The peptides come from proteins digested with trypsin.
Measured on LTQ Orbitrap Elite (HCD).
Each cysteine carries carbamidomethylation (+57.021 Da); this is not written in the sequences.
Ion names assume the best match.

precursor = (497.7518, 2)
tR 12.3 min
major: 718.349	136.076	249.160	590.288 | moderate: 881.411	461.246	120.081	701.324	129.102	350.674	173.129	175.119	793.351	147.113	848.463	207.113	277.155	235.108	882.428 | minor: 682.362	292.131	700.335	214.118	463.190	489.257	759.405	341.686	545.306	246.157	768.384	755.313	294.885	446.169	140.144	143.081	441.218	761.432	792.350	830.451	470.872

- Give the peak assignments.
  y(1): 175.119
y(2): 246.157
y(4): 461.246
y(5): 590.288
y(6): 718.349
y(7): 881.411
b(2): 277.155
y(6)-18: 700.335
y(6)-17: 701.324
y(6)-18^2: 350.674
a(2): 249.160
int YQ: 292.131
imm(Y): 136.076

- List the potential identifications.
  LYQESQAR
Conf.: 0.99

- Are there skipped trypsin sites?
  No missed sites.

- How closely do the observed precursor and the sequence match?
  Taking 497.7513 as the calculated m/z, the error equals +1.1 ppm.

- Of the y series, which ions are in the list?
  y1, y2, y4, y5, y6 and y7.